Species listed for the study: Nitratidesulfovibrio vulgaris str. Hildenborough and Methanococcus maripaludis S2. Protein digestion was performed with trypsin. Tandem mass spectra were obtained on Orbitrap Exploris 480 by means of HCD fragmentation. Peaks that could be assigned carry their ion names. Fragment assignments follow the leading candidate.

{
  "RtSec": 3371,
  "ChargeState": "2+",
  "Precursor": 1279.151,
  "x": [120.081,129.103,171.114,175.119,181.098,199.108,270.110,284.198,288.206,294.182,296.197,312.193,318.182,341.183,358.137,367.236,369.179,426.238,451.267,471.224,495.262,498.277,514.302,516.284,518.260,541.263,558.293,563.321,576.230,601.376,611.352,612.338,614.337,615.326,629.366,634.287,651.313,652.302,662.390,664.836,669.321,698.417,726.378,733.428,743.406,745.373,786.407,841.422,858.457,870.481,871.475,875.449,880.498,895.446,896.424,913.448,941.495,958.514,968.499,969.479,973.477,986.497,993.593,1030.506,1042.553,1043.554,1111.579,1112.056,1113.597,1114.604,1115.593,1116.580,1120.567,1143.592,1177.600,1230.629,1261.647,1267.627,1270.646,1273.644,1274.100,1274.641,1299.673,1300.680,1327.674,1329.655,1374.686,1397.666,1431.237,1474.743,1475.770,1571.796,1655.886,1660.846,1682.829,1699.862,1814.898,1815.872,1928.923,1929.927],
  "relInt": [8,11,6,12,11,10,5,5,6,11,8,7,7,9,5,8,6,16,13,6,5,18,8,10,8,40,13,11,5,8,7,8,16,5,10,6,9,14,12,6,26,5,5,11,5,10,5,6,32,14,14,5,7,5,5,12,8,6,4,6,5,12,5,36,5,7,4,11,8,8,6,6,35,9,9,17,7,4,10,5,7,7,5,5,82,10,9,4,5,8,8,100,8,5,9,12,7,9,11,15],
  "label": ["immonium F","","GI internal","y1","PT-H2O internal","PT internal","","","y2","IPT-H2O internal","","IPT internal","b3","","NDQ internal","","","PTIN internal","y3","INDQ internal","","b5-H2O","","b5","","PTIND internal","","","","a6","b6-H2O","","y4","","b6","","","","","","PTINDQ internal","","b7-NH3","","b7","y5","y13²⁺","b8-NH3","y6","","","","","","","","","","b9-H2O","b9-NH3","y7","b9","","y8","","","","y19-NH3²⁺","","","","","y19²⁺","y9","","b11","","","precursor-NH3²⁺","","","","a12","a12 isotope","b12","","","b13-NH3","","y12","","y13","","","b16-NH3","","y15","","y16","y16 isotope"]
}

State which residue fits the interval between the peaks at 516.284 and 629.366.
Gap: 113.082 | Match: leucine or isoleucine (L/I) | Residue mass: 113.084

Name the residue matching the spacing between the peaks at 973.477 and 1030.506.
The peaks are 57.029 apart, matching glycine (G) with residue mass 57.021.

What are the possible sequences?
1. FGIPTINDQPFPSIGDLMYYLR 0.99

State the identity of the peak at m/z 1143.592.
What appears at m/z 1143.592 is y9, namely the last 9 residues (IGDLMYYLR), charge 1+.

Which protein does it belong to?
Type A flavoprotein (MMP1134, Q6LY57, Methanococcus maripaludis), residues 314 to 335; number of other genes with the same peptide: 1.

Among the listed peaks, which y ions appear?
y1, y2, y3, y4, y5, y6, y7, y8, y9, y12, y13, y15, y16 and y19.

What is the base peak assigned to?
Identity of m/z 1571.796: y13 - the last 13 residues (PFPSIGDLMYYLR), charge 1+.